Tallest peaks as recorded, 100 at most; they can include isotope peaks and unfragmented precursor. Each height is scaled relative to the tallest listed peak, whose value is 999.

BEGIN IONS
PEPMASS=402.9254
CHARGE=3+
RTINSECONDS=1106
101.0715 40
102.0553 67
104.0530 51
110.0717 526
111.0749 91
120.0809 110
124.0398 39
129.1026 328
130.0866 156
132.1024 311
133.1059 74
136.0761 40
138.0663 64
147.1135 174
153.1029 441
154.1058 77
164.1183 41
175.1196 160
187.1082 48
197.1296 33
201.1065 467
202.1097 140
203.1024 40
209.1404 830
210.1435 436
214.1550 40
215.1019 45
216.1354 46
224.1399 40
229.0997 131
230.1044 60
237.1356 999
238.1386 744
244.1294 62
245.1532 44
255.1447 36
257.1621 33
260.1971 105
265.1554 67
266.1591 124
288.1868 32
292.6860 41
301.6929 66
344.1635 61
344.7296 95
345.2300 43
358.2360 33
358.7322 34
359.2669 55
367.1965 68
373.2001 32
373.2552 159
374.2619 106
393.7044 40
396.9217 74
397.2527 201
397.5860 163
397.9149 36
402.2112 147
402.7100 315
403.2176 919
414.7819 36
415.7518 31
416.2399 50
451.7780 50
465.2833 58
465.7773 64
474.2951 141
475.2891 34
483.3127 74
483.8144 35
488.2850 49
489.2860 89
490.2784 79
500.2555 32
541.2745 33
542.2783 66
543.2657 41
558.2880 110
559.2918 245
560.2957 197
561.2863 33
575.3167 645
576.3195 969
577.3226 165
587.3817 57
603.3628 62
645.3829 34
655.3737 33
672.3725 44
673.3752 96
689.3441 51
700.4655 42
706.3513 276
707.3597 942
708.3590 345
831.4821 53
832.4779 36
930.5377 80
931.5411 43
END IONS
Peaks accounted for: 147.1135 -> y1 +K; 260.1971 -> y2 +I; 359.2669 -> y3 +V; 474.2951 -> y4 +D; 587.3817 -> y5 +I; 700.4655 -> y6 +L; 414.7819 -> y7^2 +K; 483.3127 -> y8^2 +H; 129.1026 -> y1-H2O; 130.0866 -> y1-NH3; 224.1399 -> b2-H2O; 489.2860 -> b4-H2O; 490.2784 -> b4-NH3; 245.1532 -> b4-H2O^2; 603.3628 -> b5-NH3; 301.6929 -> b5-H2O^2; 358.2360 -> b6-H2O^2; 358.7322 -> b6-NH3^2; 831.4821 -> b7-NH3; 415.7518 -> b7-H2O^2; 416.2399 -> b7-NH3^2; 930.5377 -> b8-NH3; 465.2833 -> b8-H2O^2; 465.7773 -> b8-NH3^2; 101.0715 -> a1; 214.1550 -> a2; 396.9217 -> p-H2O^3; 397.2527 -> p-NH3^3; 110.0717 -> immonium H; 111.0749 -> immonium H iso1; 397.5860 -> p-NH3^3 iso1; 483.8144 -> y8^2 iso1; 832.4779 -> b7-NH3 iso1; 931.5411 -> b8-NH3 iso1
Proposed sequence: QLHKLIDVIK
Probability: 0.99
PTMs: none
Elemental formula: C56H99N15O14
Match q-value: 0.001
Stretches of unproven order: Q1-L2

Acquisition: The specimen is from Desulfofundulus sp. TPOSR. Protease used: trypsin. Note that the data were acquired on Orbitrap Exploris 480 with HCD fragmentation.